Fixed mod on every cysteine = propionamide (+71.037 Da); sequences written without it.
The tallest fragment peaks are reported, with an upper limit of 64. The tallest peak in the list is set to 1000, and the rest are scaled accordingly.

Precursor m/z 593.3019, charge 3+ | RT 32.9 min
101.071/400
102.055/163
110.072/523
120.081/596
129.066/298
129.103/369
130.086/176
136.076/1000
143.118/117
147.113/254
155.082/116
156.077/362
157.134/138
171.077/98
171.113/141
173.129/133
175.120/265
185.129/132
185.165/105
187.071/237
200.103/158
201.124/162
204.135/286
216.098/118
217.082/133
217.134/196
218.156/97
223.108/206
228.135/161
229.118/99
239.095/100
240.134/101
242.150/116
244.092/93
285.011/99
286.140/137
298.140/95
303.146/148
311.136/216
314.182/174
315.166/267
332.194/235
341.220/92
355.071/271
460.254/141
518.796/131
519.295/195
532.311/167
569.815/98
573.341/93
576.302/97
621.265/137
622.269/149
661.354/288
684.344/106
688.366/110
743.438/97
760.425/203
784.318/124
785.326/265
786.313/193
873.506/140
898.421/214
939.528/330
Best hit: AGSYFNHQLVESIQGK
How sure: very strong, 99%
Elemental formula: C79H120N22O25
Monoisotopic mass: 1776.8795 Da
Error: +2.5 ppm
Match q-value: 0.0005
Peaks accounted for:
136.076  Imm-Y
120.081  Imm-F
110.072  Imm-H
101.071  a2+
129.103  y1-H2O+
129.066  b2+
661.354  y6+
204.135  y2+
315.166  y3-NH3+
147.113  y1+
332.194  y3+
760.425  y7+
130.086  y1-NH3+
314.182  y3-H2O+
532.311  y5+
102.055  Imm-E
201.124  int(SI)
622.269  b6-H2O+
873.506  y8+
217.082  int(ES)
173.129  int(SI-CO)
216.098  b3+
242.150  int(QL)
229.118  int(VE)
569.815  y10++
341.220  int(QLV)

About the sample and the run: Protease: trypsin. The instrument in this experiment was Q Exactive.